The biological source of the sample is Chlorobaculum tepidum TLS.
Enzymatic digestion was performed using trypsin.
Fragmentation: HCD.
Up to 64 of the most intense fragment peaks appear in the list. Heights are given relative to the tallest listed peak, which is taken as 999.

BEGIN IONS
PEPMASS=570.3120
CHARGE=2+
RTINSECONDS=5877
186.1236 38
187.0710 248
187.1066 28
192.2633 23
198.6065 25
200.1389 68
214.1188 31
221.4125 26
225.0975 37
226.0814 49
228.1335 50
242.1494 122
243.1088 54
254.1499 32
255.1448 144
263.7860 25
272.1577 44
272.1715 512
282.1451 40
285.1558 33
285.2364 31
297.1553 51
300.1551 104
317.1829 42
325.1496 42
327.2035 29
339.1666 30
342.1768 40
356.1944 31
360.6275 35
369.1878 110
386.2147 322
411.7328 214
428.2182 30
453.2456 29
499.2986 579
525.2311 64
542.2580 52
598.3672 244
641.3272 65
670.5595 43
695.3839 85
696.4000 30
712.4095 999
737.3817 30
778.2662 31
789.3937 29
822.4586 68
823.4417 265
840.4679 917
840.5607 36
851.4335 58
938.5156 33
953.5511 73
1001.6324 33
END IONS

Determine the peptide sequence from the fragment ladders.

The 2+ precursor at m/z 570.3120 corresponds to a neutral mass of 1138.609 Da.

y ladder, starting at 19.018 for water plus a proton, read from the C-terminus:
y2 272.1715: +253.1537 = a gap consistent with P + R
y3 386.2147: +114.0432 = N
y4 499.2986: +113.0839 = L/I
y5 598.3672: +99.0686 = V
y6 712.4095: +114.0423 = N
y7 840.4679: +128.0584 = Q
y8 953.5511: +113.0832 = L/I
Subtracting the last y ion from MH+: 186.07 = a gap consistent with W, or A + D, or E + G

The b series is read from the N-terminus and starts from a proton (1.007):
b? 187.0710: +186.0637 = a gap consistent with W, or A + D, or E + G
b? 300.1551: +113.0841 = L/I
b? 428.2182: +128.0631 = Q
b? 542.2580: +114.0398 = N
b? 641.3272: +99.0692 = V

Together the steps give {186.0637}LQNVLN{253.1537}, with each open stretch written as its mass. L stands for leucine or isoleucine, which have the same mass.

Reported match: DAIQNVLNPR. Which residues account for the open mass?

DA weighs 186.064, for the gap of 186.0637.
PR weighs 253.154, for the gap of 253.1537.
Calculated mass 1138.609 Da; observed 1138.609 Da.

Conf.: 0.99
Identified fragments:
  186.1236 int(NV-CO)
  187.0710 b2
  200.1389 int(LN-CO)
  214.1188 int(NV)
  228.1335 int(LN)
  242.1494 int(IQ)
  243.1088 int(QN)
  255.1448 y2-NH3
  272.1577 a3
  272.1715 y2
  282.1451 b3-H2O
  300.1551 b3
  327.2035 int(NVL)
  342.1768 int(QNV)
  356.1944 int(IQN)
  369.1878 y3-NH3
  386.2147 y3
  428.2182 b4
  499.2986 y4
  525.2311 b5-NH3
  542.2580 b5
  598.3672 y5
  641.3272 b6
  695.3839 y6-NH3
  712.4095 y6
  737.3817 b7-NH3
  823.4417 y7-NH3
  840.4679 y7
  851.4335 b8-NH3
  953.5511 y8